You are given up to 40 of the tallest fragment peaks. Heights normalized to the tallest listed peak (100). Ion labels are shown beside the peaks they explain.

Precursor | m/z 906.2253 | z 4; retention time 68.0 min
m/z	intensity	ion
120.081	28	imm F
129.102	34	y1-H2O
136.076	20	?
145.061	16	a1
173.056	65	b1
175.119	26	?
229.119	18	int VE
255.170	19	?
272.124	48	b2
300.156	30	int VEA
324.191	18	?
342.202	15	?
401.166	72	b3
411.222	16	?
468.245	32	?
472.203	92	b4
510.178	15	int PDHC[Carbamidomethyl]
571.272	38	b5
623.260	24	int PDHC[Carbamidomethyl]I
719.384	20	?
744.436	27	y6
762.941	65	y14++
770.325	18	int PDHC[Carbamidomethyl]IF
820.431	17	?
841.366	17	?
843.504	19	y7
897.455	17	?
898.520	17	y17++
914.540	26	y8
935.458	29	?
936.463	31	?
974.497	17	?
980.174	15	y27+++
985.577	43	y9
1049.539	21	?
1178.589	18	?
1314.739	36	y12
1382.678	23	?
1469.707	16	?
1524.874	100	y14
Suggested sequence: [Carbamyl]-EVEAVIPDHC[Carbamidomethyl]IFASNTSALPISEIAAVSKRPEK
Probability correct: 90%
Competing matches: nothing close
Mods: carbamylation on the N-terminus and carbamidomethylation on C10 | Matched intensity: 69% | Backbone bonds with an ion: 13 of 32 | From protein: Trifunctional enzyme subunit alpha, mitochondrial (HADHA, P40939) | Residues: 461-493 | Protein's organism: Homo sapiens | Precursor neutral mass: 3620.872 Da

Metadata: Taxonomy: Homo sapiens. Digest: trypsin. Fragment ions were generated by HCD.